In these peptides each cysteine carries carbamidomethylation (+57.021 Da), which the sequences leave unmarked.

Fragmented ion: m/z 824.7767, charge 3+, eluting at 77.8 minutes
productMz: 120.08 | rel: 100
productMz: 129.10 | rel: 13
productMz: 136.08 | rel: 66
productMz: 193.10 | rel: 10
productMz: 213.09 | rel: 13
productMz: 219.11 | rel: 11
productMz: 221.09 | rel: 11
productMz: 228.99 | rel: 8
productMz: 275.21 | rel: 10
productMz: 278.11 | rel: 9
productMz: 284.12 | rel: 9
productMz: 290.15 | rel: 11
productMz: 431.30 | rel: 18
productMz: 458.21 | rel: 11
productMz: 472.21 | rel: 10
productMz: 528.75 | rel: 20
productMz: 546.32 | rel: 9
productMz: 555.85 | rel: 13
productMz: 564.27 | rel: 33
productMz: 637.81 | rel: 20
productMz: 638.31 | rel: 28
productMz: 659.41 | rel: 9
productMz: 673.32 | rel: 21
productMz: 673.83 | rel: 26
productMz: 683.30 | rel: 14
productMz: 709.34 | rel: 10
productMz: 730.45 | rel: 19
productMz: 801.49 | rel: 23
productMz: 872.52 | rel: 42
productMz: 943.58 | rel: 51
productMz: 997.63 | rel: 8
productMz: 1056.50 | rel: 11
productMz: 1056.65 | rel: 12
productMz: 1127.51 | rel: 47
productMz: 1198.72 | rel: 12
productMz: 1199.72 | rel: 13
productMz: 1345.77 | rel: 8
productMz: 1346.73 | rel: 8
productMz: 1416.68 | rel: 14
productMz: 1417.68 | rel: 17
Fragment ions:
mz,ion
275.21,y(2)
431.30,y(4)
546.32,y(5)
659.41,y(6)
730.45,y(7)
801.49,y(8)
872.52,y(9)
1056.65,y(11)
1198.72,y(13)
1345.77,y(14)
284.12,b(3)
683.30,b(7)
1056.50,b(10)
1416.68,b(14)
129.10,y(1)-H2O
213.09,int(PD)
219.11,int(AF)
290.15,int(AFA)
120.08,immonium F
136.08,immonium Y
1199.72,y(13) M+1
1417.68,b(14) M+1
Candidates, best first:
  APDPSTNPYLAFAAIAAAALDGVKK, confident
Modifications: none
Formula: C113H178N28O34
Theoretical neutral mass: 2471.3060 Da
Precursor mass error: +0.9 ppm
Backbone bonds with an ion: 13 of 24
Precursor neutral mass: 2471.308 Da
Order not shown by the fragments: A1-D3, P4-N7, P8-L10, I15-A16, G22-V23

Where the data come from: Conditions of this sample: organism: Metallosphaera javensis; material: whole cells; treatment: none (host monoculture). Proteins were subjected to digestion with trypsin. Acquisition: HCD on Orbitrap Exploris 480.